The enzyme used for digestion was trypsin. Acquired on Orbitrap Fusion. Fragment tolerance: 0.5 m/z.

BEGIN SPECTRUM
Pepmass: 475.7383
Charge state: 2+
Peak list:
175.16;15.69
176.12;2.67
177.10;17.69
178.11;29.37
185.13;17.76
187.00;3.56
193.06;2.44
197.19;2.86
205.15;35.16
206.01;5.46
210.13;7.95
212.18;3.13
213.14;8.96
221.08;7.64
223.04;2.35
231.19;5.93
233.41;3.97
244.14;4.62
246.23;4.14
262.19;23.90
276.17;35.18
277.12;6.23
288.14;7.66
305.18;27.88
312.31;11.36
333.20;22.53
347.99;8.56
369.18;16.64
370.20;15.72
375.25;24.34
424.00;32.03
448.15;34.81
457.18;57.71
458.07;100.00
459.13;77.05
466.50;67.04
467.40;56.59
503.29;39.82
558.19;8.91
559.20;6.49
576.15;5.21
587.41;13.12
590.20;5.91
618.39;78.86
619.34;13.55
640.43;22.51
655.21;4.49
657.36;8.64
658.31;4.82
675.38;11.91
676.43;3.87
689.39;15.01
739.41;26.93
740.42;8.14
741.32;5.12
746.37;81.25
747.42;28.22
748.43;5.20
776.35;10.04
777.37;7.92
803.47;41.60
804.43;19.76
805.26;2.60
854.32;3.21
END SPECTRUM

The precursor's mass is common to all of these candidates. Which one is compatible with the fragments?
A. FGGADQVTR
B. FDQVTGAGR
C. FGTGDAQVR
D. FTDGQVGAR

Candidate A: FGGADQVTR. Matched b and y ions per candidate: 15 for A, 4 for B, 5 for C and 5 for D.

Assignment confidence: very strong, 99%
Interpreted peaks: 175.16 is y1, 177.10 is a2, 205.15 is b2, 244.14 is b3-18, 262.19 is b3, 276.17 is y2, 305.18 is a4, 333.20 is b4, 375.25 is y3, 448.15 is b5, 466.50 is p-18^2, 503.29 is y4, 558.19 is b6-18, 576.15 is b6, 618.39 is y5, 619.34 is y5 iso1, 657.36 is b7-18, 675.38 is b7, 676.43 is b7 iso1, 689.39 is y6, 746.37 is y7, 747.42 is y7 iso1, 776.35 is b8, 803.47 is y8, 804.43 is y8 iso1